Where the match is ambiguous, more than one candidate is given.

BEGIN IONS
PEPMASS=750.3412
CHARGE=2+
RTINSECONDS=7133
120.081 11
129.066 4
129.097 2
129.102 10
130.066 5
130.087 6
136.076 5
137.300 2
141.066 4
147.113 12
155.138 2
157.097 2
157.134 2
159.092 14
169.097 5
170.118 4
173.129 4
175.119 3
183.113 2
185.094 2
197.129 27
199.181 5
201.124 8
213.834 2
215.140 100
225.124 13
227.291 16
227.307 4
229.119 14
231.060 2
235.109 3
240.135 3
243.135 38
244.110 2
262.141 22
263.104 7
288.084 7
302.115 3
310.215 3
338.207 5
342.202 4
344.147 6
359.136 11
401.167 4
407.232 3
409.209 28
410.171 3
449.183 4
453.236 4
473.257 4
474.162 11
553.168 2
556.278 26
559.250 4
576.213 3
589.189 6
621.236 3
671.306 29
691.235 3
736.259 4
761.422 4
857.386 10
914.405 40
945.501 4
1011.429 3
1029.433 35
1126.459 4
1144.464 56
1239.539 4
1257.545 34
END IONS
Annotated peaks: 147.11 is y1 +K, 262.14 is y2 +D, 409.21 is y3 +F, 556.28 is y4 +F, 671.31 is y5 +D, 857.39 is y6 +W, 914.41 is y7 +G, 1029.43 is y8 +D, 1144.46 is y9 +D, 1257.55 is y10 +L, 243.14 is b2 +EL, 129.10 is y1-H2O, 130.09 is y1-NH3, 1011.43 is y8-H2O, 1126.46 is y9-H2O, 1239.54 is y10-H2O, 225.12 is b2-H2O, 338.21 is b3-H2O, 453.24 is b4-H2O, 215.14 is a2, 201.12 is int LD-CO, 229.12 is int LD, 231.06 is int DD, 235.11 is int DF-CO, 244.11 is int GW, 263.10 is int DF, 288.08 is int DDG, 302.12 is int WD, 342.20 is int LLD, 344.15 is int LDD, 359.14 is int DGW, 401.17 is int LDDG, 410.17 is int DFF, 449.18 is int WDF, 474.16 is int DDGW, 120.08 is imm. F, 159.09 is imm. W
Proposed peptide: ELLDDGWDFFDK
Est. probability: 99%
Alternative assignments: none found
PTMs: none | Chemical formula: C70H94N14O23 | Precursor mass error: +4.1 ppm | Share of listed intensity explained: 80% | Bonds covered: 10 of 11 | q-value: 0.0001 | Neutral mass: 1498.668 Da

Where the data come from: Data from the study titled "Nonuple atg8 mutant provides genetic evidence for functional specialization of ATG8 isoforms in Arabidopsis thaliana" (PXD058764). The analysed material came from Arabidopsis thaliana. Protease for the digest: trypsin. MS2 spectra: HCD, acquired on Orbitrap Exploris 480.